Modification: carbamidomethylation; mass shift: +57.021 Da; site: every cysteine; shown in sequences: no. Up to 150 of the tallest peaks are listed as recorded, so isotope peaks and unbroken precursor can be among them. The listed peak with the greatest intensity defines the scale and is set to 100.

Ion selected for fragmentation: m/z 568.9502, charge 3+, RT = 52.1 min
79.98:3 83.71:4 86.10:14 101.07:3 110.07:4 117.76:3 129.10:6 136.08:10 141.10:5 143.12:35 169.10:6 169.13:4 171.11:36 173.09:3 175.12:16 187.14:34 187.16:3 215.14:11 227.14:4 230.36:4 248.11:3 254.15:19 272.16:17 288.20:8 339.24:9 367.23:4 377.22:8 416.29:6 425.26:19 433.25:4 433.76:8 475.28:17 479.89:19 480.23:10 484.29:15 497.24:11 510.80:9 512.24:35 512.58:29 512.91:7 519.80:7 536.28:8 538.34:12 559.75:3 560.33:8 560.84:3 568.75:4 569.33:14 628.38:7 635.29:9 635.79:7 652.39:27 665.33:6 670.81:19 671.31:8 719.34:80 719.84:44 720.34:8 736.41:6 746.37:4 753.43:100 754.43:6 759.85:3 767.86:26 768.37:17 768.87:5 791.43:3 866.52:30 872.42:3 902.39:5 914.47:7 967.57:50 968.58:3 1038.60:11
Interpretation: VAPPAFEGRDEPYTR [near certain, 99%]
Mods: none
Elemental formula: C76H113N21O24
Calculated monoisotopic mass: 1703.8267 Da
Share of listed intensity explained: 40%
Backbone bonds with an ion: 8 of 14
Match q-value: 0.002
Protein: Chloride channel accessory 4B (Clca4b, Q3UW98)
Precursor neutral mass: 1703.829 Da
Order taken from the database: V1-A2, F6-E7, G8-D10, P12-T14
Explained peaks: 136.08 = Y immonium, 143.12 = a2, 171.11 = b2, 175.12 = y1, 479.89 = y12^3, 480.23 = y12^3 M+1, 497.24 = y8^2, 512.24 = b10-17^2, 536.28 = y4, 635.29 = y10^2, 635.79 = y10^2 M+1, 665.33 = y5, 670.81 = y11^2, 671.31 = y11^2 M+1, 719.34 = y12^2, 719.84 = y12^2 M+1, 720.34 = y12^2 M+2, 767.86 = y13^2, 768.37 = y13^2 M+1, 768.87 = y13^2 M+2
Likely co-fragmented peptide: VATITNIHLR [z=2] - 272.16 = b3, 288.20 = y2, 425.26 = y3, 538.34 = y4, 652.39 = y5, 753.43 = y6, 866.52 = y7, 967.57 = y8, 1038.60 = y9

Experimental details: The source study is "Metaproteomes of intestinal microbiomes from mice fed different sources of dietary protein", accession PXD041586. Sample details: strain: C57BL/6J; material: feces; treatment: 20% casein protein diet. Proteins were subjected to digestion with trypsin. The fragmentation method was HCD, and the measurements were made on Q Exactive HF.